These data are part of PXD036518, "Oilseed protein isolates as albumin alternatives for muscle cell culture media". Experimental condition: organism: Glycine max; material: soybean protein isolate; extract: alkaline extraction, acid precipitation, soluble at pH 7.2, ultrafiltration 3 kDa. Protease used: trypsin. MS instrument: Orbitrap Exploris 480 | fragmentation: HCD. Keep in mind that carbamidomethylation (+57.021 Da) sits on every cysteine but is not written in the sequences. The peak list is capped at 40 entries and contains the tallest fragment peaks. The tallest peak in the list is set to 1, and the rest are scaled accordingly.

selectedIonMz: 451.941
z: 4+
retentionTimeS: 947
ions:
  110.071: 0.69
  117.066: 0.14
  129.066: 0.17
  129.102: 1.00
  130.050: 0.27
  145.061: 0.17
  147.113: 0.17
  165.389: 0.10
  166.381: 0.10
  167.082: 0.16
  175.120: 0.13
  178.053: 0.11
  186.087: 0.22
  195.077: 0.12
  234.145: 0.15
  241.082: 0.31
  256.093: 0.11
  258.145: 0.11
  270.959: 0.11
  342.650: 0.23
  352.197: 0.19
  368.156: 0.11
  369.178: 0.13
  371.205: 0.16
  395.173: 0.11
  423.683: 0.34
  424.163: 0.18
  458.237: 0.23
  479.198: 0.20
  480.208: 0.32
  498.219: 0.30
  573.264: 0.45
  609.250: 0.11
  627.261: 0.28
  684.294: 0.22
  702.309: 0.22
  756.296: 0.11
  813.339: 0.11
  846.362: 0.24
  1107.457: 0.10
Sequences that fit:
- EEKEEEGQGSEDSHSK - 99%
PTMs: none | Elemental formula: C70H109N21O35 | Monoisotopic mass: 1803.7395 Da | Backbone bonds with an ion: 8 of 15 | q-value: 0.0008 | Source protein: Cupin type-1 domain-containing protein (GLYMA_10G246500, A0A0R0HYM3) | Species: Glycine max | Residues whose order the peaks leave open: E1-Q8
What each peak is:
mz,ion
147.113,y1
234.145,y2
371.205,y3
458.237,y4
573.264,y5
702.309,y6
395.173,y7++
846.362,y8
423.683,y8++
480.208,b8++
129.102,y1-H2O
684.294,y6-H2O
342.650,y6-H2O++
479.198,y9-NH3++
241.082,b2-H2O
369.178,b3-H2O
498.219,b4-H2O
627.261,b5-H2O
756.296,b6-H2O
117.066,internal GS-CO
145.061,internal GS
186.087,internal GQ
258.145,internal EK
110.071,imm. H